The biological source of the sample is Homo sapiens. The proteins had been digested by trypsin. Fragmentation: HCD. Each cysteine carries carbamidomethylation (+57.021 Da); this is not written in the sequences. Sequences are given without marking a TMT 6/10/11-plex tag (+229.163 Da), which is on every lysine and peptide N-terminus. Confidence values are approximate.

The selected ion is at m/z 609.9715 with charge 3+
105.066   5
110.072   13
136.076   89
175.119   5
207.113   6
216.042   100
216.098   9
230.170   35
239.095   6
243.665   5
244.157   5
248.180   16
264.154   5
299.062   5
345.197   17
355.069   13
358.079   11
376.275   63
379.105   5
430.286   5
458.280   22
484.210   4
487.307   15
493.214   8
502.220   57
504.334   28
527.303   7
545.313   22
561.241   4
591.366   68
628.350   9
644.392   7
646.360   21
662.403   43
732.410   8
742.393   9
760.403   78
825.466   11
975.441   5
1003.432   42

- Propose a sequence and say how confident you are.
  DISTNY[Phospho]YASQK, probability 0.99

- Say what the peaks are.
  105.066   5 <n/a>
110.072   13 <n/a>
136.076   89 <imm Y>
175.119   5 <n/a>
207.113   6 <n/a>
216.042   100 <imm Y(ph)>
216.098   9 <int TN>
230.170   35 <cleaved tag>
239.095   6 <n/a>
243.665   5 <n/a>
244.157   5 <y2-NH3^2>
248.180   16 <n/a>
264.154   5 <n/a>
299.062   5 <n/a>
345.197   17 <b1>
355.069   13 <n/a>
358.079   11 <int NY[Phospho]>
376.275   63 <y1>
379.105   5 <n/a>
430.286   5 <a2>
458.280   22 <b2>
484.210   4 <n/a>
487.307   15 <y2-NH3>
493.214   8 <n/a>
502.220   57 <n/a>
504.334   28 <y2>
527.303   7 <b3-H2O>
545.313   22 <b3>
561.241   4 <n/a>
591.366   68 <y3>
628.350   9 <b4-H2O>
644.392   7 <y4-H2O>
646.360   21 <b4>
662.403   43 <y4>
732.410   8 <a5>
742.393   9 <b5-H2O>
760.403   78 <b5>
825.466   11 <y5>
975.441   5 <a6>
1003.432   42 <b6>